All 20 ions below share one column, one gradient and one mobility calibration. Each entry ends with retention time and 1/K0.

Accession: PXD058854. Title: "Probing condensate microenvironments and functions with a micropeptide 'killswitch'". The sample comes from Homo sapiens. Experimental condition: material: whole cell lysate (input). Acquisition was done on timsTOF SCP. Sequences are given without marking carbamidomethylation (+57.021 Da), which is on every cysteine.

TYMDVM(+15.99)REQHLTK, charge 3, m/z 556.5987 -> 1/K0 0.802, RT 27.2 min
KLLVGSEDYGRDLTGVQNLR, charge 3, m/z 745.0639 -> 1/K0 1.020, RT 35.6 min
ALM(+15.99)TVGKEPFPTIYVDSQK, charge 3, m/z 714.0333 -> 1/K0 0.990, RT 39.2 min
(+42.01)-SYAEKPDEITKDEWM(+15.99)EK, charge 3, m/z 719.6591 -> 1/K0 0.970, RT 29.0 min
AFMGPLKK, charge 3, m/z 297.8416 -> 1/K0 0.656, RT 20.6 min
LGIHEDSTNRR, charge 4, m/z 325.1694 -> 1/K0 0.684, RT 11.8 min
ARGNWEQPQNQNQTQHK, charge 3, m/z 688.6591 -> 1/K0 0.852, RT 11.5 min
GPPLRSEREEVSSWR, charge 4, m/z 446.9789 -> 1/K0 0.750, RT 20.9 min
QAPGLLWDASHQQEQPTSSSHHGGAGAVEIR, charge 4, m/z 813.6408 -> 1/K0 0.974, RT 30.8 min
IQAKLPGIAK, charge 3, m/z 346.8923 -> 1/K0 0.690, RT 25.6 min
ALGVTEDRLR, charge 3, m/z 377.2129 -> 1/K0 0.693, RT 20.6 min
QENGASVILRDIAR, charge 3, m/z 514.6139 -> 1/K0 0.828, RT 37.4 min
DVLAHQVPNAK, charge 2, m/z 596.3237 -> 1/K0 0.932, RT 18.1 min
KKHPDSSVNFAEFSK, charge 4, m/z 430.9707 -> 1/K0 0.791, RT 21.8 min
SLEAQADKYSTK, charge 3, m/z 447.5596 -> 1/K0 0.754, RT 15.7 min
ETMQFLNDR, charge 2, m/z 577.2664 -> 1/K0 0.889, RT 29.6 min
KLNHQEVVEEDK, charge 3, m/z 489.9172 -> 1/K0 0.782, RT 11.4 min
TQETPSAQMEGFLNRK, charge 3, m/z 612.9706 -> 1/K0 0.894, RT 33.0 min
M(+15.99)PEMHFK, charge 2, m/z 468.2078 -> 1/K0 0.799, RT 23.0 min
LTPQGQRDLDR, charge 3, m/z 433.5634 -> 1/K0 0.724, RT 13.1 min